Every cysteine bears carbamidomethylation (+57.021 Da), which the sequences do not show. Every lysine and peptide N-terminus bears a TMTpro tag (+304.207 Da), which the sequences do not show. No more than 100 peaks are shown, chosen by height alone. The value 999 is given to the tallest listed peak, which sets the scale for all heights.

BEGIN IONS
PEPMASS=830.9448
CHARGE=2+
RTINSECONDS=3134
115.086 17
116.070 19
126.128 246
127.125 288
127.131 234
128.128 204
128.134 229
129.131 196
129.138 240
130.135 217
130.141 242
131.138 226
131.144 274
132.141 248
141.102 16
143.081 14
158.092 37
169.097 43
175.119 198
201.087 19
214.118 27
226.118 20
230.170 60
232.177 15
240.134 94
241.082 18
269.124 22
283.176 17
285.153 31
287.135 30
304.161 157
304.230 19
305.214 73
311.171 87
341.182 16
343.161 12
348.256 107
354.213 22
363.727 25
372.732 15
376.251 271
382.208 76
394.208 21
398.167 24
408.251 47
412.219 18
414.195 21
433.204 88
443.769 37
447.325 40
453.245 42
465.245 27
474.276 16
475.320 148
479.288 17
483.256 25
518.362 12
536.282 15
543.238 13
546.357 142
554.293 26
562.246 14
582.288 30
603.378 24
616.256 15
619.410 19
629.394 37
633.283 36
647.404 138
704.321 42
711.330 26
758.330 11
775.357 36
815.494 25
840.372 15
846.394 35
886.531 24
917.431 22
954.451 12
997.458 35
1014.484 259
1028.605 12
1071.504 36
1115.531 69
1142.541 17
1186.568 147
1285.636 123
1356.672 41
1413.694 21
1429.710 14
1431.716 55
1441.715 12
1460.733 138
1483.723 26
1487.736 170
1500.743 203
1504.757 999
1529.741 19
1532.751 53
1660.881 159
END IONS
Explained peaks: {"175.119": "y1 +R", "304.161": "y2 +E", "433.204": "y3 +E", "562.246": "y4 +E", "633.283": "y5 +A", "704.321": "y6 +A", "775.357": "y7 +A", "846.394": "y8 +A", "917.431": "y9 +A", "1014.484": "y10 +P", "1115.531": "y11 +T", "1186.568": "y12 +A", "1285.636": "y13 +V", "376.251": "b1 +A", "475.320": "b2 +V", "546.357": "b3 +A", "647.404": "b4 +T", "815.494": "b6 +PA", "886.531": "b7 +A", "1028.605": "b9 +AA", "158.092": "y1-NH3", "287.135": "y2-NH3", "616.256": "y5-NH3", "758.330": "y7-NH3", "997.458": "y10-NH3", "629.394": "b4-H2O", "348.256": "a1", "447.325": "a2", "518.362": "a3", "619.410": "a4", "1660.881": "prec", "115.086": "AA-CO internal", "141.102": "PA-CO internal", "143.081": "AA internal", "169.097": "PA internal", "201.087": "AE internal", "214.118": "AAA internal", "240.134": "PAA internal", "285.153": "AAAA internal", "311.171": "PAAA internal", "341.182": "ATPA internal", "343.161": "AAAE internal", "382.208": "PAAAA internal", "453.245": "PAAAAA internal", "305.214": "whole tag", "126.128": "reporter", "127.125": "reporter", "127.131": "reporter", "128.128": "reporter", "128.134": "reporter", "129.131": "reporter", "129.138": "reporter", "130.135": "reporter", "130.141": "reporter", "131.138": "reporter", "131.144": "reporter", "132.141": "reporter"}
Proposed peptide: AVATPAAAAAEEER
Estimated confidence: very strong, 99%
PTMs: only the fixed ones; Elemental formula: C64[13C]7H118N18[15N]2O25; Monoisotopic mass: 1659.8753 Da; Error: -0.1 ppm; Backbone bonds with an ion: 13 of 13; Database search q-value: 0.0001; Species: Mus musculus; Observed mass: 1659.875 Da; Residues the ladder does not order: none

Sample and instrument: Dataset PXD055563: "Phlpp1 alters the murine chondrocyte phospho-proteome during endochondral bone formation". The sample was obtained from Mus musculus. Recorded for this sample: material: chondrocytes; extract: total protein (unenriched); fraction: 04. Proteolysis was carried out with trypsin. Instrument of acquisition: Orbitrap Fusion Lumos.